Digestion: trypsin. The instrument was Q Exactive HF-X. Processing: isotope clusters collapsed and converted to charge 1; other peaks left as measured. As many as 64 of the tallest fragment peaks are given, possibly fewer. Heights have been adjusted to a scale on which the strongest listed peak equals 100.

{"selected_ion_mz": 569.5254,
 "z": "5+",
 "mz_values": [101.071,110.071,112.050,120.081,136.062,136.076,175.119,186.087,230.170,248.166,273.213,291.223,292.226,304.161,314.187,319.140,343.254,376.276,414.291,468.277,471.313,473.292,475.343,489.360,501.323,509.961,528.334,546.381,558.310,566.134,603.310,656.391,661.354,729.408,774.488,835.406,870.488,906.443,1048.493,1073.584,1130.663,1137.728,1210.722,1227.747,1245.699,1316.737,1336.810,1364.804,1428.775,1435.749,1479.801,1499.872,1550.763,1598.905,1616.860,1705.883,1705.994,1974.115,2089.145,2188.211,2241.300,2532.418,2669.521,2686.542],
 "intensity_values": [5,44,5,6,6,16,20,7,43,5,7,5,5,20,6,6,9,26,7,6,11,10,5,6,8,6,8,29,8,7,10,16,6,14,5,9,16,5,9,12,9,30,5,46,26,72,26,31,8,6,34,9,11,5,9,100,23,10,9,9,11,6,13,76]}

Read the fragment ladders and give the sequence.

For precursor m/z 569.5254 and charge 5+: neutral mass 2842.591 Da.

y series, C-terminal end first, starting from the mass of water plus a proton (19.018):
y1 175.119: +156.101 = R
y2 304.161: +129.042 = E
y(n) 603.310: +299.149 = possibly L/I + W
y(n) 1245.699: +642.389 = a stretch that the mass alone does not identify
y(n) 1316.737: +71.038 = A
y(n) 1479.801: +163.064 = Y
y(n) 1616.860: +137.059 = H
y(n) 1974.115: +357.255 = K(+229.16)
y(n) 2089.145: +115.030 = D
y(n) 2188.211: +99.066 = V
Last y -> MH+ (whole peptide): 655.39 = a stretch that the mass alone does not identify

Stepping through the b ions from the N-terminus, beginning from a proton (1.007):
b1 343.254: +342.247 = L/I with the terminal +229.16
b2 471.313: +128.059 = Q
b3 528.334: +57.021 = G
b4 656.391: +128.057 = Q
b6 870.488: +214.097 = possibly D + V
b7 1227.747: +357.259 = K(+229.16)
b8 1364.804: +137.057 = H
b10 1598.905: +234.101 = possibly A + Y, or F + S, or H + P
b(n) 2241.300: +642.395 = a stretch that the mass alone does not identify

Sequence with mass gaps: (tmt)-LQGQVDK(tmt)HYA[gap 642.395][gap 299.149]ER. Leu and Ile weigh the same, so both are written L.

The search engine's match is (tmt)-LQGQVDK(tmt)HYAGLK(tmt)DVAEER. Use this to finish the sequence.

GLK(tmt)D accounts for the 642.395 gap (calc. 642.390).
VAE accounts for the 299.149 gap (calc. 299.148).
Calculated mass 2842.591 Da; observed 2842.591 Da.

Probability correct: 99%
Peak assignments: Imm-Q = 101.071, Imm-H = 110.071, Imm-Y = 136.076, y_1 = 175.119, internal QG = 186.087, whole tag = 230.170, y_2 = 304.161, b_1 = 343.254, b_2 = 471.313, internal DK(tmt) = 473.292, b_9^3+ = 509.961, b_3 = 528.334, y_5 = 603.310, b_4 = 656.391, b_6 = 870.488, b_7-17 = 1210.722, b_7 = 1227.747, y_9 = 1245.699, y_10 = 1316.737, a_8 = 1336.810, b_8 = 1364.804, y_11 = 1479.801, b_10 = 1598.905, y_12 = 1616.860, y_13 = 1974.115, y_14 = 2089.145, y_15 = 2188.211, b_14 = 2241.300